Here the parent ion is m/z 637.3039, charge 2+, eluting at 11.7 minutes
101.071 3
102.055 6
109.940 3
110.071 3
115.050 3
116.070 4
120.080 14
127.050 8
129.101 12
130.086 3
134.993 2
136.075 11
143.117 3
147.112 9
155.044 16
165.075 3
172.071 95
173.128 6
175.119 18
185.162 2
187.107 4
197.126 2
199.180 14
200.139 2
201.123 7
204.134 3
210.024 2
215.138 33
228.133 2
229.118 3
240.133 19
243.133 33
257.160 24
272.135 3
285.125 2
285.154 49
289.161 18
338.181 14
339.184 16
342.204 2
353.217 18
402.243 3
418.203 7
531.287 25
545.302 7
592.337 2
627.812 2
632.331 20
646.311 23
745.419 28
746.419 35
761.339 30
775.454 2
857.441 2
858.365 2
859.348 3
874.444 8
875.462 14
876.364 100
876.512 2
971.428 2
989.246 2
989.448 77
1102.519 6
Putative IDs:
1. GNIIDDDLENR (99%)
Mods: none | Elemental formula: C51H84N16O22 | Theoretical neutral mass: 1272.5946 Da | Precursor mass error: -1.1 ppm | Bond coverage: 9 of 10 | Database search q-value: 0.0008 | Neutral mass: 1272.593 Da | Order not fixed by the main ion series: G1-N2
Peak identities: E immonium at 102.055 | b2-NH3 at 155.044 | b2 at 172.071 | y1 at 175.119 | internal NI-CO at 200.139 | internal ID-CO at 201.123 | internal LE-CO at 215.138 | internal NI at 228.133 | internal ID at 229.118 | internal LE at 243.133 | a3 at 257.160 | y2-NH3 at 272.135 | b3 at 285.154 | y2 at 289.161 | y3 at 418.203 | y4 at 531.287 | y5 at 646.311 | y6 at 761.339 | y7 at 876.364 | y8 at 989.448

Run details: The study covers Dictyostelium discoideum and Salmonella enterica subsp. enterica serovar Typhimurium str. 14028S. Recorded for this sample: fraction: gel slice 5. Proteins were proteolysed with trypsin. The instrument was Q Exactive, and the fragmentation method was HCD.